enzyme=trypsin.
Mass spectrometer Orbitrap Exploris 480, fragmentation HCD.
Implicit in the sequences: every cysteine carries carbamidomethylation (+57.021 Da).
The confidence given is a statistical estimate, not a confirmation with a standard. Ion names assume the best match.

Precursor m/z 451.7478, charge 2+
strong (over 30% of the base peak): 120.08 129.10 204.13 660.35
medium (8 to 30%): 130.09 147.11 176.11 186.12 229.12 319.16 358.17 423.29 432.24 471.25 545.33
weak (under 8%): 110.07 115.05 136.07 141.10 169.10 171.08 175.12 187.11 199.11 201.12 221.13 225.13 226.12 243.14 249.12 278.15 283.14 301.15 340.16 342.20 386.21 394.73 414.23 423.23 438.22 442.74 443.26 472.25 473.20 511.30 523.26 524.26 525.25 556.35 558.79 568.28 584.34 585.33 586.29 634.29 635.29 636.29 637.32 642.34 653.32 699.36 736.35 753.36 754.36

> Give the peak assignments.
147.11 -> y1, 204.13 -> y2, 319.16 -> y3, 432.24 -> y4, 545.33 -> y5, 660.35 -> y6, 394.73 -> y7(2+), 115.05 -> b2, 243.14 -> b3, 358.17 -> b4, 471.25 -> b5, 584.34 -> b6, 699.36 -> b7, 129.10 -> y1-18, 130.09 -> y1-17, 186.12 -> y2-18, 187.11 -> y2-17, 301.15 -> y3-18, 414.23 -> y4-18, 642.34 -> y6-18, 386.21 -> y7-17(2+), 225.13 -> b3-18, 226.12 -> b3-17, 340.16 -> b4-18, 171.08 -> b4-17(2+), 443.26 -> a5, 442.74 -> precursor-18(2+), 201.12 -> int DI-28, 229.12 -> int DI, 342.20 -> int DII

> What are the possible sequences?
GGKDIIDGK
Match probability: 99%

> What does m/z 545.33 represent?
The ion at m/z 545.33 is y5, corresponding to the last 5 residues (IIDGK), charge 1+.

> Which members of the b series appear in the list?
b2, b3, b4, b5, b6 and b7.

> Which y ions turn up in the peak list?
y1, y2, y3, y4, y5, y6 and y7.